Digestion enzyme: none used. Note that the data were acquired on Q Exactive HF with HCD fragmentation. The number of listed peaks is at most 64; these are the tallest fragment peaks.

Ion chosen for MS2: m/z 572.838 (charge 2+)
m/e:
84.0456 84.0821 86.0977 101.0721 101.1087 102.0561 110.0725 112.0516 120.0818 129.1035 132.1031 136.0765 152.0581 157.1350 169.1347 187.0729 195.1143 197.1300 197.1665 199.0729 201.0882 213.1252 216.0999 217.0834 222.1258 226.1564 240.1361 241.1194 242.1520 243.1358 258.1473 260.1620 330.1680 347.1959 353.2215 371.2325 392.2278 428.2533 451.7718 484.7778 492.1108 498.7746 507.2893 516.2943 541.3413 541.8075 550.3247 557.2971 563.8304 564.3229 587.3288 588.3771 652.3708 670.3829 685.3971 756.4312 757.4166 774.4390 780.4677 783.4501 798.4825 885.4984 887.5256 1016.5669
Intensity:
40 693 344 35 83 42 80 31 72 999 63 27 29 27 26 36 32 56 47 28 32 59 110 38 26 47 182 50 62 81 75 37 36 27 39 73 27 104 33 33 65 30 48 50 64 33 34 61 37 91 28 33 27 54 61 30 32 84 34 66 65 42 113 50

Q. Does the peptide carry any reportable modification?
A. Negative.

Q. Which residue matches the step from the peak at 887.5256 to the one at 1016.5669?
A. The residue mass of glutamate (E) is 129.0426, which matches the gap of 129.0413.

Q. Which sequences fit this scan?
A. KELGEKISQL
Match probability: 0.98

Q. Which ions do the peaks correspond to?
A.
mz,ion
84.0456,imm. E-H2O
84.0821,imm. K-NH3
86.0977,imm. L/I
101.0721,imm. Q
101.1087,a1
102.0561,imm. E
132.1031,y1
240.1361,b2-H2O
241.1194,b2-NH3
242.1520,y2-H2O
243.1358,y2-NH3
258.1473,b2
260.1620,y2
330.1680,y3-NH3
347.1959,y3
353.2215,b3-H2O
371.2325,b3
428.2533,b4
498.7746,b9-NH3++
507.2893,b9++
557.2971,b5
563.8304,prec-H2O++
564.3229,prec-NH3++
588.3771,y5
685.3971,b6
756.4312,y7-H2O
757.4166,y7-NH3
774.4390,y7
780.4677,b7-H2O
798.4825,b7
887.5256,y8
1016.5669,y9

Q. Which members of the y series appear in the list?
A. y1, y2, y3, y5, y7, y8 and y9.

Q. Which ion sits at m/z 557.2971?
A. That's b5 at m/z 557.2971, in other words the first 5 residues (KELGE), charge 1+.

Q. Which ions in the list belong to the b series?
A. b2, b3, b4, b5, b6, b7 and b9.